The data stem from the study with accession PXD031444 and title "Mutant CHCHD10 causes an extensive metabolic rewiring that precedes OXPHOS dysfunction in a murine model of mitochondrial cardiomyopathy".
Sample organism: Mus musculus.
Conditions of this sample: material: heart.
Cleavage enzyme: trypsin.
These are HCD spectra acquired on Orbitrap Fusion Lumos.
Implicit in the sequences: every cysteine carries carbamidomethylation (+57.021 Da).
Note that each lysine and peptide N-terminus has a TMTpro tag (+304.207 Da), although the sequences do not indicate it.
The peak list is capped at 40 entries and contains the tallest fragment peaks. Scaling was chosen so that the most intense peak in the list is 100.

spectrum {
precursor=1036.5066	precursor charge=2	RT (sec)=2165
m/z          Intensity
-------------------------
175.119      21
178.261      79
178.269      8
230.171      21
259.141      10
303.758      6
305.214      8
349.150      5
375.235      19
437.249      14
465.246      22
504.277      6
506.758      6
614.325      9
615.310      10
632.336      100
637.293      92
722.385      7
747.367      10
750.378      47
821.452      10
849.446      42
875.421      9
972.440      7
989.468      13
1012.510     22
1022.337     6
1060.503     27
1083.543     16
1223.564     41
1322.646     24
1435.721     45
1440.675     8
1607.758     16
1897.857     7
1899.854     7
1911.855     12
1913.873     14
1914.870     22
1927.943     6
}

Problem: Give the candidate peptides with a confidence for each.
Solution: CGDIVYANQDQEVTR
Confidence: very high, 99%

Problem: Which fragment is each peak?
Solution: [(175.12, "y1"), (259.14, "y2-NH3"), (305.21, "tag ion"), (349.15, "internal-YAN"), (375.24, "y3"), (437.25, "a1"), (465.25, "b1"), (504.28, "y4"), (614.33, "y5-H2O"), (615.31, "y5-NH3"), (632.34, "y5"), (637.29, "b3"), (722.39, "a4"), (747.37, "y6"), (750.38, "b4"), (821.45, "a5"), (849.45, "b5"), (875.42, "y7"), (972.44, "y8-NH3"), (989.47, "y8"), (1012.51, "b6"), (1060.50, "y9"), (1083.54, "b7"), (1223.56, "y10"), (1435.72, "y12"), (1440.68, "b10"), (1607.76, "y14")]

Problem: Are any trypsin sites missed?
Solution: Zero missed sites.

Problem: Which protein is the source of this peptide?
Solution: CMRF35-like molecule 9 (Cd300lg, Q1ERP8), residues 61 to 75.

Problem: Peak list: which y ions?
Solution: y1, y3, y4, y5, y6, y7, y8, y9, y10, y12 and y14.

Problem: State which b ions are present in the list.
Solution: b1, b3, b4, b5, b6, b7 and b10.